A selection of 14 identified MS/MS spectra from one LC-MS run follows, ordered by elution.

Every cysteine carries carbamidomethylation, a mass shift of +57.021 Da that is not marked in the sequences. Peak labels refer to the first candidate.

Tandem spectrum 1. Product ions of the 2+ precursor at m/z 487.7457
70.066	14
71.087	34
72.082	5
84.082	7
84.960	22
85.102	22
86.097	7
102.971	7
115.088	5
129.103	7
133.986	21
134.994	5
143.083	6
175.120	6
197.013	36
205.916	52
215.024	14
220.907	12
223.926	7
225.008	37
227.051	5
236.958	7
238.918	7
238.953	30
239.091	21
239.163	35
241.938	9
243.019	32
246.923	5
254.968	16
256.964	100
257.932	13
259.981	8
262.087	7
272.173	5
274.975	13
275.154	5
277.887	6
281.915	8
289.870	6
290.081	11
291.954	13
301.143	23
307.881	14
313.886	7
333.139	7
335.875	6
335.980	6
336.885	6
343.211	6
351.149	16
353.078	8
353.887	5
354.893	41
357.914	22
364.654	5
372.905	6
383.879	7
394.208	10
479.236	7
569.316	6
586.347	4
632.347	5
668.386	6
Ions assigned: 175.120 [y1], 272.173 [y2], 586.347 [y5], 343.211 [y6(2+)], 290.081 [b2], 569.316 [y5-NH3], 668.386 [y6-NH3], 262.087 [a2], 479.236 [precursor-NH3(2+)], 70.066 [P immonium], 72.082 [V immonium]
Proposed sequence: CEVTGRPR [90%]

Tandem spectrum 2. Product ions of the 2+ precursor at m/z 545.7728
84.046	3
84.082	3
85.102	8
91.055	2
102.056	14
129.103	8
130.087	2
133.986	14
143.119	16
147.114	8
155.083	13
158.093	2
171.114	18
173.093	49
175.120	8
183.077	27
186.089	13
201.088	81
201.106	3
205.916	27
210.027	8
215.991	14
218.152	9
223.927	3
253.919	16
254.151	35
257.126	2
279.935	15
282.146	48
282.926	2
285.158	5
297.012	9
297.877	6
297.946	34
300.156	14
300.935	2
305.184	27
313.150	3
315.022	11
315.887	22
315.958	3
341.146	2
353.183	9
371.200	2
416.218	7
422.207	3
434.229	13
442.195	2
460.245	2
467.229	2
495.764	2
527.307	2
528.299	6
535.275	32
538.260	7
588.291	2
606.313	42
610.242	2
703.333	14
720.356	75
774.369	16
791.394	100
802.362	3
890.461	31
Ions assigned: 147.114 [y1], 218.152 [y2], 305.184 [y3], 434.229 [y4], 535.275 [y5], 606.313 [y6], 720.356 [y7], 791.394 [y8], 890.461 [y9], 201.088 [b2], 300.156 [b3], 129.103 [y1-H2O], 130.087 [y1-NH3], 416.218 [y4-H2O], 703.333 [y7-NH3], 774.369 [y8-NH3], 183.077 [b2-H2O], 282.146 [b3-H2O], 353.183 [b4-H2O], 467.229 [b5-H2O], 538.260 [b6-H2O], 102.056 [a1], 173.093 [a2], 143.119 [internal-AV-CO], 158.093 [internal-AN-CO], 171.114 [internal-AV], 186.089 [internal-AN], 257.126 [internal-ANA], 285.158 [internal-VAN], 84.046 [E-H2O immonium], 84.082 [K-NH3 immonium]
Proposed sequence: EAVANATESAK [99%]

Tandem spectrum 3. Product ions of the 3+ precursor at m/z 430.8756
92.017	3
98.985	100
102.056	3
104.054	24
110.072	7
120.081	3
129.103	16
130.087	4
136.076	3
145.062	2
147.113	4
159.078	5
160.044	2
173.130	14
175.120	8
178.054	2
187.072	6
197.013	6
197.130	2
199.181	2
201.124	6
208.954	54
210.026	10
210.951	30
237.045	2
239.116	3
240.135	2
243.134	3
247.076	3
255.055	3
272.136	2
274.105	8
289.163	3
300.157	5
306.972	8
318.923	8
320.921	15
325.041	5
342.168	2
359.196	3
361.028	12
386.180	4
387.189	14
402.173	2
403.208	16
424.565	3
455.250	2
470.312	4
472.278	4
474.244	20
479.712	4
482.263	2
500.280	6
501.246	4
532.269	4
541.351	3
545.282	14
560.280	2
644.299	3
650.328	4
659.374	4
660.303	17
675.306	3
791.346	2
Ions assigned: 175.120 [y1], 289.163 [y2], 403.208 [y3], 474.244 [y4], 545.282 [y5], 660.303 [y6], 791.346 [y7], 201.124 [b2], 387.189 [b4], 272.136 [y2-NH3], 386.180 [y3-NH3], 240.135 [b3-H2O], 482.263 [b5-H2O], 173.130 [a2], 359.196 [a4], 274.105 [internal-SGE], 300.157 [internal-GEL], 102.056 [E immonium], 104.054 [M immonium]
Proposed sequence: LSGELMDAANNR [99%]

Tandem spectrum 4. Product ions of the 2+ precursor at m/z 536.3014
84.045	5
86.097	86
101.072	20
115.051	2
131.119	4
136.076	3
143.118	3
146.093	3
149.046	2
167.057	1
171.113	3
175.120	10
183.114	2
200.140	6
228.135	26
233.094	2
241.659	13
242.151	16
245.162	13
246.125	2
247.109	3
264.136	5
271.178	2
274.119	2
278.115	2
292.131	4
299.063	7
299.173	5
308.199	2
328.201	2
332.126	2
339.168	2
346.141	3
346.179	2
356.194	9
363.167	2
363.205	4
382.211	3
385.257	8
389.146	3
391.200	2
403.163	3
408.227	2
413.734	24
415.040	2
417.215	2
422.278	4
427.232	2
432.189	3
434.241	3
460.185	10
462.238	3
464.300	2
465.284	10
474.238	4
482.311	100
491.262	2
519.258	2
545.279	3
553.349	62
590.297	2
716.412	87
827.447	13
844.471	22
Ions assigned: 175.120 [y1], 385.257 [y3], 482.311 [y4], 553.349 [y5], 716.412 [y6], 844.471 [y7], 115.051 [b2], 228.135 [b3], 356.194 [b4], 519.258 [b5], 590.297 [b6], 271.178 [y2-NH3], 464.300 [y4-H2O], 465.284 [y4-NH3], 827.447 [y7-NH3], 339.168 [b4-NH3], 200.140 [a3], 328.201 [a4], 491.262 [a5], 143.118 [internal-GL-CO], 171.113 [internal-GL], 242.151 [internal-LQ], 264.136 [internal-QY-CO], 292.131 [internal-QY], 299.173 [internal-GLQ], 308.199 [internal-PPI], 363.167 [internal-QYA], 462.238 [internal-GLQY], 84.045 [Q-NH3 immonium], 86.097 [L/I immonium], 101.072 [Q immonium], 136.076 [Y immonium]
Proposed sequence: GGLQYAPPIR [99%]

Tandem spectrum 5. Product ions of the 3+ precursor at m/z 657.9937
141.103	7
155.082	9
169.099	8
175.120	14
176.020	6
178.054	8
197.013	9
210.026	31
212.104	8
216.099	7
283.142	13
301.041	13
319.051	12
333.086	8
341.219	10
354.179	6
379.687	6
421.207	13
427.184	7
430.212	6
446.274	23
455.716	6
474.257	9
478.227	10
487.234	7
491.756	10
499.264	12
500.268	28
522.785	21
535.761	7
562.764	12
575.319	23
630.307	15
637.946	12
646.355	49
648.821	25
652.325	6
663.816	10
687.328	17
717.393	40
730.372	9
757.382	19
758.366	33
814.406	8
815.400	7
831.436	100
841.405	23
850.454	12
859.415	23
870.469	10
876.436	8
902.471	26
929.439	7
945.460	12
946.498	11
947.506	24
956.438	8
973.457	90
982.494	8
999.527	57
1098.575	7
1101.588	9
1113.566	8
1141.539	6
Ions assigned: 175.120 [y1], 446.274 [y4], 575.319 [y5], 646.355 [y6], 717.393 [y7], 831.436 [y8], 902.471 [y9], 999.527 [y10], 500.268 [y10(2+)], 1113.566 [y11], 499.264 [b4], 630.307 [b5], 687.328 [b6], 758.366 [b7], 379.687 [b7(2+)], 859.415 [b8], 430.212 [b8(2+)], 973.457 [b9], 487.234 [b9(2+)], 535.761 [b10(2+)], 1141.539 [b11], 663.816 [b13(2+)], 814.406 [y8-NH3], 982.494 [y10-NH3], 491.756 [y10-NH3(2+)], 841.405 [b8-H2O], 421.207 [b8-H2O(2+)], 956.438 [b9-NH3], 478.227 [b9-H2O(2+)], 562.764 [b11-NH3(2+)], 730.372 [a7], 945.460 [a9], 652.325 [precursor-NH3(3+)], 141.103 [internal-PA-CO], 169.099 [internal-PA], 212.104 [internal-NP], 216.099 [internal-TN], 283.142 [internal-NPA], 354.179 [internal-PANA]
Proposed sequence: NREVMGATNPANAAEGTIR [99%]

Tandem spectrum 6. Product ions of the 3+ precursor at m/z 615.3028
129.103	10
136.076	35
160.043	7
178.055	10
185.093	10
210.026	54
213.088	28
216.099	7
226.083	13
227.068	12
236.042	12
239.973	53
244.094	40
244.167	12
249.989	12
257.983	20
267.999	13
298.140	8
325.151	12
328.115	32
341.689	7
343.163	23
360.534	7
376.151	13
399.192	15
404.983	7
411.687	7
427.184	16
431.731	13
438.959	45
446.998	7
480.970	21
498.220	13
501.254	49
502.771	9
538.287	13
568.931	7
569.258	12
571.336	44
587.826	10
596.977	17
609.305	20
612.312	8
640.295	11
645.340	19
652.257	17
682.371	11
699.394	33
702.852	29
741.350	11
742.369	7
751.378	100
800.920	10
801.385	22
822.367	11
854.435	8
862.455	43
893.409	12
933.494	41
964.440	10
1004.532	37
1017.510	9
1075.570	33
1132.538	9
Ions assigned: 244.167 [y2], 571.336 [y5], 699.394 [y6], 862.455 [y7], 431.731 [y7(2+)], 933.494 [y8], 1004.532 [y9], 502.771 [y9(2+)], 1075.570 [y10], 538.287 [y10(2+)], 587.826 [y11(2+)], 645.340 [y12(2+)], 702.852 [y13(2+)], 751.378 [y14(2+)], 501.254 [y14(3+)], 800.920 [y15(2+)], 244.094 [b2], 343.163 [b3], 129.103 [y1-H2O], 682.371 [y6-NH3], 341.689 [y6-NH3(2+)], 742.369 [y14-H2O(2+)], 226.083 [b2-H2O], 227.068 [b2-NH3], 325.151 [b3-H2O], 652.257 [b6-H2O], 822.367 [b8-H2O], 893.409 [b9-H2O], 964.440 [b10-H2O], 216.099 [a2], 609.305 [precursor-H2O(3+)], 185.093 [internal-PD-CO], 213.088 [internal-PD], 328.115 [internal-PDD], 427.184 [internal-DVPD], 498.220 [internal-PDDVA], 569.258 [internal-PDDVAA], 136.076 [Y immonium]
Proposed sequence: QDVPDDVAAAYQGNRPK [99%]

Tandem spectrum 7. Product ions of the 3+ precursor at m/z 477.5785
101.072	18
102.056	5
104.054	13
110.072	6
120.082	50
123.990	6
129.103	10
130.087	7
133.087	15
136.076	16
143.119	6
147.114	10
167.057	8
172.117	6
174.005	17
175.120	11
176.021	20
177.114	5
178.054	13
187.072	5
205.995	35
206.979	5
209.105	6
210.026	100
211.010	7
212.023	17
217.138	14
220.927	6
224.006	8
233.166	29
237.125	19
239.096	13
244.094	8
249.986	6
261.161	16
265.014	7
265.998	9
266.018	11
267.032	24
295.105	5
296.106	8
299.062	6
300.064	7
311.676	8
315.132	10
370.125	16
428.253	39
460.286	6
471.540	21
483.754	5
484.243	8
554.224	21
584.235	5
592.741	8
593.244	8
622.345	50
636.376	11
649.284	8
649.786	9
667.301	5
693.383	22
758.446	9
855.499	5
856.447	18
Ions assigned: 175.120 [y1], 622.345 [y5], 311.676 [y5(2+)], 693.383 [y6], 856.447 [y7], 261.161 [b2], 484.243 [y8-NH3(2+)], 233.166 [a2], 315.132 [internal-ADQ], 101.072 [Q immonium], 110.072 [H immonium], 120.082 [F immonium], 136.076 [Y immonium]
Proposed sequence: LFADQYAPHNVR [90%]

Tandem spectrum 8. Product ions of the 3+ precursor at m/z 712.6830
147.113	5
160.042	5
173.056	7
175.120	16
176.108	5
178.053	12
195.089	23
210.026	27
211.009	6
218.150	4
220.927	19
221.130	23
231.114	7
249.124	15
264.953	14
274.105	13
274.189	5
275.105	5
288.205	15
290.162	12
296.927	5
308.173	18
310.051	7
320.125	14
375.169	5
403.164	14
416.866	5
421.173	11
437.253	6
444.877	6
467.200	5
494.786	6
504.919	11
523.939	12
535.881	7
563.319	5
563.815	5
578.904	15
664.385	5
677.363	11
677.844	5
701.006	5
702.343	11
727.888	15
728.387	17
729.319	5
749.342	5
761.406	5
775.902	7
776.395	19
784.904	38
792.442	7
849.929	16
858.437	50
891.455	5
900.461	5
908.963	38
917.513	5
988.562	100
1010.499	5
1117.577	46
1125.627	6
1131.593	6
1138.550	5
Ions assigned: 175.120 [y1], 274.189 [y2], 437.253 [y3], 664.385 [y5], 792.442 [y6], 988.562 [y8], 494.786 [y8(2+)], 1125.627 [y9], 563.319 [y9(2+)], 677.363 [y11(2+)], 727.888 [y12(2+)], 784.904 [y13(2+)], 858.437 [y14(2+)], 908.963 [y15(2+)], 173.056 [b2], 320.125 [b3], 421.173 [b4], 775.902 [y13-H2O(2+)], 776.395 [y13-NH3(2+)], 849.929 [y14-NH3(2+)], 403.164 [b4-H2O], 221.130 [internal-FT-CO], 231.114 [internal-FT-H2O], 249.124 [internal-FT], 467.200 [internal-TNNH], 728.387 [y12(2+)+i]
Proposed sequence: GDFTFNTNNHPVQNIYVR [99%]

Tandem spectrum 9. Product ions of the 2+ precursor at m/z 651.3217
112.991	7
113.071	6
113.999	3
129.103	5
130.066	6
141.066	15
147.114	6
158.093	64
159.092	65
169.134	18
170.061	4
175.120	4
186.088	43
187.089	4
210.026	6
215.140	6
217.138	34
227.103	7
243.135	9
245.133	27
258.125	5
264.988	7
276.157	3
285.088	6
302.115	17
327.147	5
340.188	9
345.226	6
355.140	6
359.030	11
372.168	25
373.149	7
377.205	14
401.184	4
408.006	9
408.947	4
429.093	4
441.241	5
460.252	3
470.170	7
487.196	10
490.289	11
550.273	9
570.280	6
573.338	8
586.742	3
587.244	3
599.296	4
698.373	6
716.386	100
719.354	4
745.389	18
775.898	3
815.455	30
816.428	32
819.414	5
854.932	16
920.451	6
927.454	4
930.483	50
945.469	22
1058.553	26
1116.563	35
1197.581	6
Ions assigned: 147.114 [y1], 276.157 [y2], 377.205 [y3], 490.289 [y4], 716.386 [y6], 815.455 [y7], 930.483 [y8], 1116.563 [y9], 186.088 [b2], 372.168 [b3], 487.196 [b4], 129.103 [y1-H2O], 698.373 [y6-H2O], 550.273 [y9-NH3(2+)], 355.140 [b3-NH3], 470.170 [b4-NH3], 158.093 [a2], 215.140 [internal-LT], 227.103 [internal-PE], 243.135 [internal-EL], 258.125 [internal-AW], 302.115 [internal-WD], 340.188 [internal-PEL], 373.149 [internal-AWD], 401.184 [internal-WDV], 570.280 [internal-PELTE], 159.092 [W immonium]
Proposed sequence: NAWDVPELTEK [99%]
Likely interfering peptide: LMLEAGDIDVAR [z=2] - 175.120 [y1], 245.133 [b2], 345.226 [y3], 460.252 [y4], 573.338 [y5], 745.389 [y7], 816.428 [y8], 945.469 [y9], 1058.553 [y10]

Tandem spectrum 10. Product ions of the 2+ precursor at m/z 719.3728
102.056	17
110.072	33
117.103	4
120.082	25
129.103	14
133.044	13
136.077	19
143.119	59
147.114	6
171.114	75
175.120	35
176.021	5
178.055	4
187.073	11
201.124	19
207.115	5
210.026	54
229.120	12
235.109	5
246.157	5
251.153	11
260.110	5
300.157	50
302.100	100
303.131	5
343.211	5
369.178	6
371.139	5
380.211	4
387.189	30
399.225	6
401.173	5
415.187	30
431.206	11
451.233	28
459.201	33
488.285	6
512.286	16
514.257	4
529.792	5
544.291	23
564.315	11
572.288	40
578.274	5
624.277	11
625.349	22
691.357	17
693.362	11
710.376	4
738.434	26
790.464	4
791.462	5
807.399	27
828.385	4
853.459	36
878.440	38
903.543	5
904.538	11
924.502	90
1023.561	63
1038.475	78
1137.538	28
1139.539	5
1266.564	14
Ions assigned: 175.120 [y1], 246.157 [y2], 488.285 [y4], 625.349 [y5], 738.434 [y6], 853.459 [y7], 924.502 [y8], 1023.561 [y9], 512.286 [y9(2+)], 187.073 [b2], 302.100 [b3], 415.187 [b4], 514.257 [b5], 387.189 [a4], 710.376 [precursor-H2O(2+)], 102.056 [E immonium], 110.072 [H immonium]
Proposed sequence: ADDIVADLHELAR [99%]
Likely interfering peptide: GLEVCANEIFER [z=2] - 171.114 [b2], 300.157 [b3], 399.225 [b4], 451.233 [y3], 564.315 [y4], 693.362 [y5], 878.440 [y7], 1038.475 [y8], 1137.538 [y9]

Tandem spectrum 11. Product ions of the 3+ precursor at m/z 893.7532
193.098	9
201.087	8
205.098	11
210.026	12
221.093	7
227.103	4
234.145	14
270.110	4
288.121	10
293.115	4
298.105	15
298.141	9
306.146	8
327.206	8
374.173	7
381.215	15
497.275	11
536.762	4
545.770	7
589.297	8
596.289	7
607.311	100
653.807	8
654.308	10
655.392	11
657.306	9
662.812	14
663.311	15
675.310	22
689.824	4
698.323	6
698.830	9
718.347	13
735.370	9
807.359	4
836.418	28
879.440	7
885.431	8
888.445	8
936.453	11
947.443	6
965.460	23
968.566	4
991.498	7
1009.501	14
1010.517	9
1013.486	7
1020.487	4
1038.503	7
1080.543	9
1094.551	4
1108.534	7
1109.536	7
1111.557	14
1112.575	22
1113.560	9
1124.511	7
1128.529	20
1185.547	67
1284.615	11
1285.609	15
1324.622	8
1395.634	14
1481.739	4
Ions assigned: 234.145 [y2], 381.215 [y3], 607.311 [y5], 735.370 [y6], 836.418 [y7], 965.460 [y8], 1128.529 [y9], 1185.547 [y10], 1284.615 [y11], 201.087 [b2], 936.453 [b8], 1108.534 [b10], 1324.622 [b12], 662.812 [b12(2+)], 698.323 [b13(2+)], 589.297 [y5-H2O], 718.347 [y6-NH3], 947.443 [y8-H2O], 298.105 [b3-H2O], 545.770 [b10-H2O(2+)], 596.289 [b11-H2O(2+)], 653.807 [b12-H2O(2+)], 288.121 [a3], 1080.543 [a10], 193.098 [internal-GY-CO], 221.093 [internal-GY], 227.103 [internal-PE], 293.115 [internal-YE], 327.206 [internal-PTK], 374.173 [internal-PEF], 654.308 [b12-H2O(2+)+i], 663.311 [b12(2+)+i], 698.830 [b13(2+)+i], 1109.536 [b10+i], 1285.609 [y11+i]
Proposed sequence: EADPTKFFTATDAVGYETQPEFSK [99%]

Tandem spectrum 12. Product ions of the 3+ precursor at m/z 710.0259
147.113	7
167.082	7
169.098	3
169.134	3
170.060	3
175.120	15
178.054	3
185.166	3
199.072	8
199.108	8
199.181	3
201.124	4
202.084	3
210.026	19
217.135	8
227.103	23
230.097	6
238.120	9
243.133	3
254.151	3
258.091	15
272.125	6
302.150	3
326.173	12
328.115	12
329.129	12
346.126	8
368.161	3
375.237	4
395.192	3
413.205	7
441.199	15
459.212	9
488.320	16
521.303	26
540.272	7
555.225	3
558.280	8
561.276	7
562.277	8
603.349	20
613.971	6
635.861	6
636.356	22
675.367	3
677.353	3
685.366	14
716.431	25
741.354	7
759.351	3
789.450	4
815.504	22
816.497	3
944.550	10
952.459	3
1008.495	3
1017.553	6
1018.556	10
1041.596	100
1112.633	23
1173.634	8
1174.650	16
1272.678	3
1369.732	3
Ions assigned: 175.120 [y1], 375.237 [y3], 488.320 [y4], 603.349 [y5], 716.431 [y6], 815.504 [y7], 944.550 [y8], 1041.596 [y9], 521.303 [y9(2+)], 1112.633 [y10], 1272.678 [y11], 1369.732 [y12], 685.366 [y12(2+)], 346.126 [b3], 459.212 [b4], 558.280 [b5], 759.351 [b7], 199.072 [b2-H2O], 328.115 [b3-H2O], 441.199 [b4-H2O], 540.272 [b5-H2O], 741.354 [b7-H2O], 169.098 [internal-AP], 199.108 [internal-PE-CO], 201.124 [internal-LS], 202.084 [internal-SN], 227.103 [internal-PE], 230.097 [internal-PC-CO], 243.133 [internal-EL], 258.091 [internal-PC], 326.173 [internal-PEV], 329.129 [internal-PCA], 555.225 [internal-PCAPE]
Proposed sequence: ESELVSNPCAPEVLDILSR [99%]

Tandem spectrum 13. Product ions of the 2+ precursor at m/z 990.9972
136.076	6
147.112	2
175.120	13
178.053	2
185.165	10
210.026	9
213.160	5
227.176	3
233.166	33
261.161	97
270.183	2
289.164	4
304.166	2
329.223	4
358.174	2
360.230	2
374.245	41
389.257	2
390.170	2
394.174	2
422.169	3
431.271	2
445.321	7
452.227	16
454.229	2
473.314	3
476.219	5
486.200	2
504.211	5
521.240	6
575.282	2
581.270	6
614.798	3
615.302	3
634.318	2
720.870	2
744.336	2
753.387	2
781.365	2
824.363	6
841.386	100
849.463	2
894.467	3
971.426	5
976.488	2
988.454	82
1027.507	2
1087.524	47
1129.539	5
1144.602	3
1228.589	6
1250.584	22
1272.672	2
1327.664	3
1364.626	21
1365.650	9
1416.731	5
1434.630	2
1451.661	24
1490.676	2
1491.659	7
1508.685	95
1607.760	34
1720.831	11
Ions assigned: 175.120 [y1], 289.164 [y2], 452.227 [y3], 581.270 [y4], 744.336 [y5], 841.386 [y6], 988.454 [y7], 1087.524 [y8], 1250.584 [y9], 1364.626 [y10], 1451.661 [y11], 1508.685 [y12], 1607.760 [y13], 1720.831 [y14], 261.161 [b2], 374.245 [b3], 473.314 [b4], 894.467 [b8], 824.363 [y6-NH3], 971.426 [y7-NH3], 1434.630 [y11-NH3], 1490.676 [y12-H2O], 1491.659 [y12-NH3], 233.166 [a2], 445.321 [a4], 185.165 [internal-LV-CO], 213.160 [internal-LV], 227.176 [internal-LL], 270.183 [internal-LVG], 358.174 [internal-VGSN], 390.170 [internal-PYE], 422.169 [internal-GSNY], 136.076 [Y immonium]
Proposed sequence: FLLVGSNYVFPYEYNR [99%]

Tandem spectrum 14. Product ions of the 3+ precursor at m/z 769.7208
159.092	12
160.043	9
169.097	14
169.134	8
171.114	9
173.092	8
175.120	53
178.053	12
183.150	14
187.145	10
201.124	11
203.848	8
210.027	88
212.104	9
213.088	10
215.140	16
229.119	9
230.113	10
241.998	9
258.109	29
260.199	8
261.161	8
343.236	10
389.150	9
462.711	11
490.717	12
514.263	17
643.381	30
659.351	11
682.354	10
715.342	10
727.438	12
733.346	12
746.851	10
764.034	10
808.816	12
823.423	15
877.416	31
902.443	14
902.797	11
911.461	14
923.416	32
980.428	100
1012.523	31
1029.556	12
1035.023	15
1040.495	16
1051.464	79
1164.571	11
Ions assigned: 175.120 [y1], 980.428 [y8], 490.717 [y8(2+)], 1051.464 [y9], 823.423 [y15(2+)], 215.140 [b2], 733.346 [b7], 715.342 [b7-H2O], 187.145 [a2], 169.097 [internal-AP], 201.124 [internal-LS], 261.161 [internal-LF]
Proposed sequence: TLFANDAPLSLIAGPCQFESR [90%]

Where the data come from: Proteins were proteolysed with trypsin. The instrument used was Q Exactive.